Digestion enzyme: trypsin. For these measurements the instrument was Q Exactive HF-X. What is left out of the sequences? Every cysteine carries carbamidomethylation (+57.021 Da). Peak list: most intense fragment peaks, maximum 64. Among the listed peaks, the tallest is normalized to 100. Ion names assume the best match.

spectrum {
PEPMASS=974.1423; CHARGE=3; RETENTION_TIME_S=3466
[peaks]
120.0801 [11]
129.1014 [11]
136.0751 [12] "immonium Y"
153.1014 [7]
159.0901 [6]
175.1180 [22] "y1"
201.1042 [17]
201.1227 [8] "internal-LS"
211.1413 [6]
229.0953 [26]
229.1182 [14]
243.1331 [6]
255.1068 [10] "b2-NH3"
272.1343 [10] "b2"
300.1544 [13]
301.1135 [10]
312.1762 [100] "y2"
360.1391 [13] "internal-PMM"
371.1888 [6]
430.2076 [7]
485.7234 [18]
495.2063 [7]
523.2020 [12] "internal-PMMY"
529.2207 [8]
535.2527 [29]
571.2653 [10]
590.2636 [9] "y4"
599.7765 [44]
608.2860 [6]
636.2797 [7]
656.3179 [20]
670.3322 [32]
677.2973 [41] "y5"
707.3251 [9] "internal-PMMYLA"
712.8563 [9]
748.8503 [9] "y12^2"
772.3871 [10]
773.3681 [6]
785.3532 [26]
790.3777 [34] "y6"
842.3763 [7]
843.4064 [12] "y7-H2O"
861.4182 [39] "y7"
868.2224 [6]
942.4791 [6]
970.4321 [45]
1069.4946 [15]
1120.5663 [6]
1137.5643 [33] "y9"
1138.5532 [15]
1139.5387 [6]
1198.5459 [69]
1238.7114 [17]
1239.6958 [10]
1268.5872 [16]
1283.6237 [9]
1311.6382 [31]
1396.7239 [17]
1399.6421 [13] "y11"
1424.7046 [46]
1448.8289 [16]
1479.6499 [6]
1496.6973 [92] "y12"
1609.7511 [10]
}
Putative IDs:
* DRPM[Oxidation]AVNGQVVIQPMMYLALSYDHR - 0.80
* DRPM[Oxidation]AVNGQVVQIPMMYLALSYDHR - 0.05
Measured neutral mass: 2919.405 Da